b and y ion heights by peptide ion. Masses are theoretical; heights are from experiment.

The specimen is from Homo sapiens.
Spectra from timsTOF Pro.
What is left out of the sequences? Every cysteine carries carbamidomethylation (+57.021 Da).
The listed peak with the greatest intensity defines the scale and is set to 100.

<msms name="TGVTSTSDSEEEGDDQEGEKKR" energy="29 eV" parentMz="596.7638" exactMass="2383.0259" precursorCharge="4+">
<Mz>552.768 581.278 617.373 645.800 710.321 749.331 818.358 874.474</Mz>
<rel_int>7 63 34 85 100 51 38 38</rel_int>
<label>"y_9²⁺" "y_10²⁺" "y_5" "y_11²⁺" "y_12²⁺" "b_8" "y_14²⁺" "y_7"</label>
</msms>

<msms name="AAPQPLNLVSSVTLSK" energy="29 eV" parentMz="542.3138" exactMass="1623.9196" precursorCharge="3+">
<Mz>448.277 547.345 578.330 634.377 692.373 721.409</Mz>
<rel_int>97 69 100 55 77 73</rel_int>
<label>"y_4" "y_5" "b_6" "y_6" "b_7" "y_7"</label>
</msms>

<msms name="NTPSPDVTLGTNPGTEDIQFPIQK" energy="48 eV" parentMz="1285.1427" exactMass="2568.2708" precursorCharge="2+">
<Mz>485.308 632.377 760.435 812.378 988.546 1581.739</Mz>
<rel_int>86 55 38 71 100 34</rel_int>
<label>"y_4" "y_5" "y_6" "b_8" "y_8" "b_16"</label>
</msms>

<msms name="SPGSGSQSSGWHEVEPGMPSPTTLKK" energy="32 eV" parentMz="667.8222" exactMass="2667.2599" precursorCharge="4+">
<Mz>275.208 329.146 344.224 386.167 387.740 388.292 436.266 489.340 501.786 578.244 578.823 590.387 601.258 642.766 687.440 688.290 692.300 756.821 757.400 774.472 775.322 805.348 833.858 871.525 899.378 991.421 1002.565 1156.639</Mz>
<rel_int>31 50 52 39 49 23 70 61 36 34 24 34 47 58 80 36 30 69 25 33 28 35 100 76 11 31 27 23</rel_int>
<label>"y_2" "b_4" "y_6²⁺" "b_5" "y_7²⁺" "y_3" "y_8²⁺" "y_4" "y_9²⁺" "b_12²⁺" "y_11²⁺" "y_5" "b_7" "b_13²⁺" "y_6" "b_8" "b_14²⁺" "b_15²⁺" "y_14²⁺" "y_7" "b_9" "b_16²⁺" "b_17²⁺" "y_8" "b_18²⁺" "b_20²⁺" "y_9" "y_11"</label>
</msms>

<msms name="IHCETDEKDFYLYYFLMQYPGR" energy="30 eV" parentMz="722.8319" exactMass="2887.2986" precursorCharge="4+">
<Mz>492.257 540.224 620.315 751.356 776.343 857.875 864.440 1013.436 1174.571</Mz>
<rel_int>78 100 64 56 50 81 30 8 79</rel_int>
<label>"y_4" "b_4" "y_5" "y_6" "b_12²⁺" "b_13²⁺" "y_7" "b_8" "y_9"</label>
</msms>

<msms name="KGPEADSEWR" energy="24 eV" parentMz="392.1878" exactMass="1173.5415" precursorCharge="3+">
<Mz>361.198 412.219 483.256 490.241 577.273 598.283 685.315 692.300</Mz>
<rel_int>44 53 100 63 48 61 38 52</rel_int>
<label>"y_2" "b_4" "b_5" "y_3" "y_4" "b_6" "b_7" "y_5"</label>
</msms>

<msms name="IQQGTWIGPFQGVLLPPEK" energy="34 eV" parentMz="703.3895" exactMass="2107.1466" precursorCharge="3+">
<Mz>242.150 276.155 370.208 373.208 470.261 528.278 583.345 641.364 696.429 714.357 790.945 795.497 827.441 852.519 884.462 980.578 1313.664</Mz>
<rel_int>52 42 59 45 100 69 14 76 49 29 39 12 31 34 35 5 53</rel_int>
<label>"b_2" "y_2" "b_3" "y_3" "y_4" "b_5" "y_5" "y_12²⁺" "y_6" "b_6" "y_14²⁺" "y_7" "b_7" "y_8" "b_8" "y_9" "b_12"</label>
</msms>

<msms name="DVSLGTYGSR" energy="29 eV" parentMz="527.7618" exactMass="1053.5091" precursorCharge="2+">
<Mz>482.236 583.283 640.305 736.351 753.389 840.421 939.489</Mz>
<rel_int>100 25 73 13 17 72 23</rel_int>
<label>"y_4" "y_5" "y_6" "b_7" "y_7" "y_8" "y_9"</label>
</msms>